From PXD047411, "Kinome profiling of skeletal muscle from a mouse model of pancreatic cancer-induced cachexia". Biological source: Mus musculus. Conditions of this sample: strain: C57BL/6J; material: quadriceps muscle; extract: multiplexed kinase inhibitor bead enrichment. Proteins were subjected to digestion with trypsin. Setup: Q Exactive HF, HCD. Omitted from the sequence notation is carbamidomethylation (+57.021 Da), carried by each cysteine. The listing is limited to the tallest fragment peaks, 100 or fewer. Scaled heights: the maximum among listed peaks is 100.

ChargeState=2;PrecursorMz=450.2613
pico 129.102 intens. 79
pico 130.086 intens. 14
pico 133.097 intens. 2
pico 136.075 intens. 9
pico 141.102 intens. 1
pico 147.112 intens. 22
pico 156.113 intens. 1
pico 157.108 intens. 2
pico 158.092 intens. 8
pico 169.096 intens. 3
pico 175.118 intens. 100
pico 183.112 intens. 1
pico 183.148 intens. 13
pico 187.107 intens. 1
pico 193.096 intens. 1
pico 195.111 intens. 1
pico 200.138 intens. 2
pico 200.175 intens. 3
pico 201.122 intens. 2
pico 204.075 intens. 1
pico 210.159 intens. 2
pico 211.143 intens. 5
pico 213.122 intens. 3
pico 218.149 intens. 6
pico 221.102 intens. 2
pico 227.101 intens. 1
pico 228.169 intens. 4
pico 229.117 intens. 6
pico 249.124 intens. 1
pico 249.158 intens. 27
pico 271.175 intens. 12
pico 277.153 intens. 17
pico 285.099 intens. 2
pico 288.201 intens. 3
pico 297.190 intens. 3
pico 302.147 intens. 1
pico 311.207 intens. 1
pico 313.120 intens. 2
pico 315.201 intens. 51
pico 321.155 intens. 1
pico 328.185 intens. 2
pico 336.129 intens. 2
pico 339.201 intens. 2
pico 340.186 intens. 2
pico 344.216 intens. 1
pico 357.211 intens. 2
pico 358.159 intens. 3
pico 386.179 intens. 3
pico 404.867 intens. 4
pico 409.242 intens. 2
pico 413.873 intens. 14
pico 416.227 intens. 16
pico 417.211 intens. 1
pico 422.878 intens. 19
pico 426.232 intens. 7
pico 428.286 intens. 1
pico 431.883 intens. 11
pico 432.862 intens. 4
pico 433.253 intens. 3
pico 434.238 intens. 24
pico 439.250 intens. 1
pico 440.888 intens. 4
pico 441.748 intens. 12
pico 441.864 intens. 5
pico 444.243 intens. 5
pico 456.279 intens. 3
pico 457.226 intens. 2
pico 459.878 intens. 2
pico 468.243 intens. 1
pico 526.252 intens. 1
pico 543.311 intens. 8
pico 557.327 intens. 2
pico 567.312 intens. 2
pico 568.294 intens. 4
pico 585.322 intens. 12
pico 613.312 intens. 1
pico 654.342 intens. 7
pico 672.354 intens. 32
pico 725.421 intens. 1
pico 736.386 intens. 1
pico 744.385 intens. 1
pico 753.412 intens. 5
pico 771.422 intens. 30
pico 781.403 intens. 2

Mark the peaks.
147.112 → y1
218.149 → y2
315.201 → y3
444.243 → y4
543.311 → y5
672.354 → y6
771.422 → y7
228.169 → b2
357.211 → b3
456.279 → b4
585.322 → b5
753.412 → b7
129.102 → y1-18
130.086 → y1-17
200.138 → y2-18
201.122 → y2-17
297.190 → y3-18
426.232 → y4-18
654.342 → y6-18
210.159 → b2-18
211.143 → b2-17
339.201 → b3-18
340.186 → b3-17
439.250 → b4-17
567.312 → b5-18
568.294 → b5-17
736.386 → b7-17
200.175 → a2
428.286 → a4
557.327 → a5
725.421 → a7
441.748 → precursor-17^2
328.185 → internal VEV
358.159 → internal EVE
457.226 → internal VEVE

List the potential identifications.
KVEVEPAK
Certainty: very strong, 99%

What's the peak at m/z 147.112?
That's y1 at m/z 147.112, in other words the last residue (K), charge 1+.